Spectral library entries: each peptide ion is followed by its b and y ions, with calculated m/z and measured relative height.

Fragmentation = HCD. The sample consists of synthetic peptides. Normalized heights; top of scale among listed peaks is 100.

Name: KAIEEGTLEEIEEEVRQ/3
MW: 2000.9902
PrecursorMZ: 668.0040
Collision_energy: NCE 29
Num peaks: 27
147.076 19 y1
200.139 1 b2
303.178 32 y2
313.223 5 b3
395.190 2 y6(2+)
402.246 27 y3
421.735 1 b8(2+)
442.266 5 b4
451.733 4 y7(2+)
486.256 9 b9(2+)
531.289 27 y4
550.777 13 b10(2+)
571.309 6 b5
607.319 2 b11(2+)
628.330 2 b6
660.331 64 y5
671.840 2 b12(2+)
729.378 21 b7
789.374 100 y6
842.462 27 b8
902.458 24 y7
928.468 15 b16(2+)
971.504 30 b9
1031.500 12 y8
1100.547 57 b10
1160.543 4 y9
1213.631 7 b11

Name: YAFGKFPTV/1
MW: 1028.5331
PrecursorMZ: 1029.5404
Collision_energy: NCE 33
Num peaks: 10
219.134 8 y2
235.108 52 b2
316.187 35 y3
382.176 28 b3
439.198 17 b4
463.255 20 y4
567.293 25 b5
648.372 6 y6
714.361 100 b6
912.461 5 b8

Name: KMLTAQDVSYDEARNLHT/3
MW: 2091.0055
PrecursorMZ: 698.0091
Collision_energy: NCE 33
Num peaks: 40
120.066 21 y1
257.124 100 y2
260.143 43 b2
337.189 3 b6(2+)
356.198 22 y6(2+)
370.208 7 y3
373.227 45 b3
394.702 8 b7(2+)
420.720 17 y7(2+)
474.274 18 b4
478.233 6 y8(2+)
484.251 10 y4
487.752 5 b9(2+)
545.312 21 b5
559.765 8 y9(2+)
569.284 2 b10(2+)
603.281 18 y10(2+)
640.353 14 y5
652.815 14 y11(2+)
673.370 10 b6
710.329 13 y12(2+)
711.390 28 y6
774.358 18 y13(2+)
788.397 42 b7
804.888 5 b14(2+)
809.876 27 y14(2+)
840.432 33 y7
860.400 30 y15(2+)
861.909 34 b15(2+)
887.466 9 b8
916.942 26 y16(2+)
918.451 36 b16(2+)
955.459 33 y8
974.498 9 b9
982.463 12 y17(2+)
1118.522 27 y9
1205.555 55 y10
1252.588 4 b11
1304.623 12 y11
1419.650 8 y12

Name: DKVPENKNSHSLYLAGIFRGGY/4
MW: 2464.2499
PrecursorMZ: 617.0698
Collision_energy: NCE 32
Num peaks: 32
182.081 66 y1
244.129 29 b2
296.124 3 y3
300.150 4 y5(2+)
342.172 50 b6(2+)
356.692 7 y6(2+)
383.860 4 b10(3+)
385.203 4 y7(2+)
412.870 6 b11(3+)
420.722 3 y8(2+)
450.565 6 b12(3+)
452.225 9 y4
504.920 10 b13(3+)
542.614 3 b14(3+)
566.293 4 b15(3+)
569.293 5 b5
575.286 3 b10(2+)
599.294 100 y5
618.802 6 b11(2+)
675.344 16 b12(2+)
708.360 5 y19(3+)
712.378 23 y6
727.383 7 y13(2+)
756.876 40 b13(2+)
762.066 6 b21(3+)
769.399 96 y7
813.418 15 b14(2+)
840.436 55 y8
848.936 6 b15(2+)
877.447 11 b16(2+)
953.520 11 y9
1116.584 4 y10

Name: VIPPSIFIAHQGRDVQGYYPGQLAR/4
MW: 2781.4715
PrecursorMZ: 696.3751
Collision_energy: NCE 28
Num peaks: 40
175.119 3 y1
213.160 2 b2
310.213 25 b3
321.190 11 y6(2+)
359.240 1 y3
402.722 3 y7(2+)
407.265 1 b4
487.299 1 y4
538.319 2 b10(2+)
544.320 3 y5
586.993 1 b16(3+)
602.348 1 b11(2+)
606.000 3 b17(3+)
615.643 3 y16(3+)
639.322 1 y17(3+)
641.373 23 y6
660.355 6 b18(3+)
714.709 2 b19(3+)
726.040 3 y19(3+)
761.892 1 y13(2+)
763.734 1 y20(3+)
766.423 1 b14(2+)
790.402 5 y14(2+)
792.745 4 y21(3+)
804.436 5 y7
825.096 100 y22(3+)
854.432 6 y15(2+)
857.447 2 y23(3+)
908.497 4 b17(2+)
922.961 9 y16(2+)
958.480 9 y17(2+)
967.500 1 y8
990.029 2 b18(2+)
1015.022 3 y18(2+)
1024.521 3 y9
1071.560 2 b19(2+)
1088.556 4 y19(2+)
1152.580 1 y10
1188.614 2 y21(2+)
1237.140 1 y22(2+)

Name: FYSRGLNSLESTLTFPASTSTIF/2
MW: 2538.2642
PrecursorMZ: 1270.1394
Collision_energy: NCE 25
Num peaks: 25
279.170 4 y2
554.272 4 b4
568.298 3 y5
655.330 4 y6
724.378 6 b6
726.367 2 y7
785.399 3 b14(2+)
823.420 100 y8
838.421 5 b7
858.933 3 b15(2+)
907.460 6 b16(2+)
925.453 4 b8
942.978 3 b17(2+)
970.488 24 y9
1038.537 10 b9
1071.536 8 y10
1167.579 18 b10
1184.620 2 y11
1187.600 2 b22(2+)
1254.611 7 b11
1355.659 9 b12
1468.743 21 b13
1569.791 22 b14
1716.859 82 b15
1884.949 4 b17

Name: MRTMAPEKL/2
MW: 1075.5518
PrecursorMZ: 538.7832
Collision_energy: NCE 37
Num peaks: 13
132.102 5 y1
260.197 30 y2
288.149 7 b2
296.141 4 b5(2+)
344.667 2 b6(2+)
389.197 5 b3
486.292 4 y4
520.237 19 b4
557.329 1 y5
591.274 100 b5
688.327 6 b6
817.370 83 b7
945.464 7 b8

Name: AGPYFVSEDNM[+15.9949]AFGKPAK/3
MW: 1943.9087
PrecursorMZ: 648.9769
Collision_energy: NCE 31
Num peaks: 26
129.066 10 b2
147.113 28 y1
218.150 7 y2
226.119 29 b3
315.203 62 y3
324.197 6 y6(2+)
389.182 11 b4
433.234 7 y8(2+)
443.298 7 y4
490.255 12 y9(2+)
500.319 28 y5
536.250 18 b5
547.769 11 y10(2+)
612.290 12 y11(2+)
635.319 10 b6
647.388 31 y6
655.806 67 y12(2+)
705.340 71 y13(2+)
718.425 30 y7
778.874 100 y14(2+)
860.406 34 y15(2+)
865.460 10 y8
908.932 11 y16(2+)
979.503 6 y9
1094.530 7 y10
1310.604 14 y12

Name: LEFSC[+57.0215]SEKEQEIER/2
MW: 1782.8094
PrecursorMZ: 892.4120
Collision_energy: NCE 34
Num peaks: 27
175.119 36 y1
243.134 100 b2
304.162 14 y2
390.202 15 b3
417.246 23 y3
466.246 5 y7(2+)
477.234 8 b4
546.288 14 y4
574.283 7 y9(2+)
654.298 30 y10(2+)
674.347 39 y5
697.814 49 y11(2+)
724.297 2 b6
771.349 73 y12(2+)
803.389 52 y6
835.870 22 y13(2+)
931.484 54 y7
981.435 1 b8
1060.527 31 y8
1110.477 4 b9
1147.559 58 y9
1238.536 2 b10
1307.590 36 y10
1367.578 4 b11
1394.622 43 y11
1541.690 23 y12
1670.733 2 y13

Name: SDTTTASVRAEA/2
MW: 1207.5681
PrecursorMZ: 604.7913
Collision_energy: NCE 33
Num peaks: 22
203.066 39 b2
219.098 1 y2
290.135 2 y3
304.114 22 b3
352.190 1 y7(2+)
402.714 1 y8(2+)
405.162 3 b4
446.236 21 y4
453.238 1 y9(2+)
495.746 1 b10(2+)
506.209 2 b5
545.304 21 y5
577.246 1 b6
632.336 85 y6
664.278 1 b7
703.373 99 y7
804.421 100 y8
905.469 44 y9
919.448 4 b9
990.485 2 b10
1006.516 16 y10
1121.543 1 y11